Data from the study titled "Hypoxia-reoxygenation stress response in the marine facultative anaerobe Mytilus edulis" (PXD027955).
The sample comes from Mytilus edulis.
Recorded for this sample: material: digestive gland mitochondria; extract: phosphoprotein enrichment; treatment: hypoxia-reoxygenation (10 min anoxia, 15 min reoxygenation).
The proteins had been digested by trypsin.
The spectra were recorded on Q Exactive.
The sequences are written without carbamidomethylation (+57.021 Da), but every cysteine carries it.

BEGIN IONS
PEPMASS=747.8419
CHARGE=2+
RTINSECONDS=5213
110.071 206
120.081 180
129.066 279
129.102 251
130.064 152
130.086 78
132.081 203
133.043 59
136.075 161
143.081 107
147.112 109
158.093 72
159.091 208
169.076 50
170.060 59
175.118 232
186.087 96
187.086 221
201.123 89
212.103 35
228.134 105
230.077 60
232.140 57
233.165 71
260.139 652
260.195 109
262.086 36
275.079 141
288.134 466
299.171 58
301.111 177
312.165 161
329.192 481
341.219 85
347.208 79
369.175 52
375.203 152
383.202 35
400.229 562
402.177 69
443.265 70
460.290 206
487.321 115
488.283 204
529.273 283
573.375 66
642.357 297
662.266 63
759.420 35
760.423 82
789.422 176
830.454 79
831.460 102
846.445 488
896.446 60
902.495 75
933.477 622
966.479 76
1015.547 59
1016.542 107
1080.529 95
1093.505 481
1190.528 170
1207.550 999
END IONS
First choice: TWNCSGFLEAPGR
Posterior probability: 0.99
PTMs: only the fixed ones | Mass error: -1.9 ppm | Intensity explained: 60% | Bond coverage: 11 of 12 | Species: Mytilus edulis | Order not fixed by the main ion series: T1-W2
Assignments:
175.12: y1
232.14: y2
329.19: y3
400.23: y4
529.27: y5
642.36: y6
789.42: y7
846.45: y8
933.48: y9
1093.51: y10
1207.55: y11
288.13: b2
402.18: b3
158.09: y1-NH3
312.17: y3-NH3
383.20: y4-NH3
1190.53: y11-NH3
260.14: a2
275.08: NC internal
120.08: imm F
133.04: imm C(cam)
159.09: imm W